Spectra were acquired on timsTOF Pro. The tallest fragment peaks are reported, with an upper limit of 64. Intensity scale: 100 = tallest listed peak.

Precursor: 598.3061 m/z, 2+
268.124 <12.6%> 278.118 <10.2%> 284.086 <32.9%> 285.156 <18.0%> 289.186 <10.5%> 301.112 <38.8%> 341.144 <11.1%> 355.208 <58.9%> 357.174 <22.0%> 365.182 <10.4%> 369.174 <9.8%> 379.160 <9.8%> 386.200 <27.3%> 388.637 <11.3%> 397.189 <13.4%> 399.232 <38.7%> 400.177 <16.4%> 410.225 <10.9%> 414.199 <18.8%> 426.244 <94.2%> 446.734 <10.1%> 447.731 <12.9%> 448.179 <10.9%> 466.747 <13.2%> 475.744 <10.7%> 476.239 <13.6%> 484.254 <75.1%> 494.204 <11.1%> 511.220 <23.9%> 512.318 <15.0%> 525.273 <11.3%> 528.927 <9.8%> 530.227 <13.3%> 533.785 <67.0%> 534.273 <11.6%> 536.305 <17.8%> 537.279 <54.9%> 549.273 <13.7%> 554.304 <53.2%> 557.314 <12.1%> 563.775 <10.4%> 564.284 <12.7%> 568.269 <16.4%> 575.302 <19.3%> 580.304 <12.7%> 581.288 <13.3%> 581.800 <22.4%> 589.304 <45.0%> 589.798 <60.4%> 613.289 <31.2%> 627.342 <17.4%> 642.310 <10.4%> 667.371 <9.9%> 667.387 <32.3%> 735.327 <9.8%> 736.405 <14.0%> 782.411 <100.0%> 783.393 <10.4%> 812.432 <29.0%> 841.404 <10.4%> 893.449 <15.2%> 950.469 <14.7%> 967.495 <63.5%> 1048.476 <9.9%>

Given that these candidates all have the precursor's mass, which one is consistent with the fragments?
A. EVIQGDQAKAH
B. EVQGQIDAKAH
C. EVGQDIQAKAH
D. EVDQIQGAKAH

Option C: EVGQDIQAKAH. Matched b and y ions by option: 8 for A, 9 for B, 11 for C and 6 for D.

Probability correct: 99%
Peak assignments: y3 = 355.208; y4 = 426.244; y5 = 554.304; y6 = 667.387; y7 = 782.411; y9 = 967.495; y9^2 = 484.254; y10^2 = 533.785; b4 = 414.199; b6 = 642.310; b8 = 841.404; y5-NH3 = 537.279; y8-NH3 = 893.449; y8-H2O^2 = 446.734; y9-NH3 = 950.469; y10-NH3^2 = 525.273; b5-H2O = 511.220; a4 = 386.200; precursor-H2O^2 = 589.304; precursor-NH3^2 = 589.798; int(VGQ) = 285.156; int(GQD) = 301.112; int(QDI) = 357.174; int(QAKA) = 399.232